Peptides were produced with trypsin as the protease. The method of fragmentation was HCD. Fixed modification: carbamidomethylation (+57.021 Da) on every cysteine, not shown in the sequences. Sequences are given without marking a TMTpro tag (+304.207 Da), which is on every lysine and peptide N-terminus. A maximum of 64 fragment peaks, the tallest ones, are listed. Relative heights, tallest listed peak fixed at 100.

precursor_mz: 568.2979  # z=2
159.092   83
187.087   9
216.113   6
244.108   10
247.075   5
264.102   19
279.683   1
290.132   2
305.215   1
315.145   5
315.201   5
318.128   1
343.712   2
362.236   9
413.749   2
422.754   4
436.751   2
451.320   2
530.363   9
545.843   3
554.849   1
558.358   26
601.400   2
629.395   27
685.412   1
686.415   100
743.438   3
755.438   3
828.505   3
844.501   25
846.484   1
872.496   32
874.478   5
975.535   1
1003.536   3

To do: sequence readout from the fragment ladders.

Precursor neutral mass is 1134.581 Da (m/z 568.2979, charge state 2+).

b-ion series, N-terminus onward, starting at 1.007 (a proton):
b1 362.236: +361.229 = G with the terminal +304.21
b3 558.358: +196.122 = a mass that would fit P + V
b4 629.395: +71.037 = A
b5 686.415: +57.020 = G
b6 872.496: +186.081 = W
b7 1003.536: +131.040 = M
Mass difference, last b ion to MH+ minus H2O: 114.04 = N

Combined: G[196.122]AGWMN. These steps give only the mass of each gap.

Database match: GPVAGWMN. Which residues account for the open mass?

PV accounts for the 196.122 gap (calc. 196.121).
Peptide mass: 1134.582 Da (calculated).

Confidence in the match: 99%
Fragment annotation: 686.415 b5; 159.092 Imm-W; 872.496 b6; 629.395 b4; 558.358 b3; 844.501 a6; 264.102 y2; 244.108 internal-GW; 362.236 b1; 530.363 a3; 216.113 internal-GW-CO; 247.075 y2-NH3; 315.145 internal-AGW; 1003.536 b7; 601.400 a4; 290.132 internal-WM-CO; 975.535 a7; 318.128 internal-WM; 305.215 cleaved tag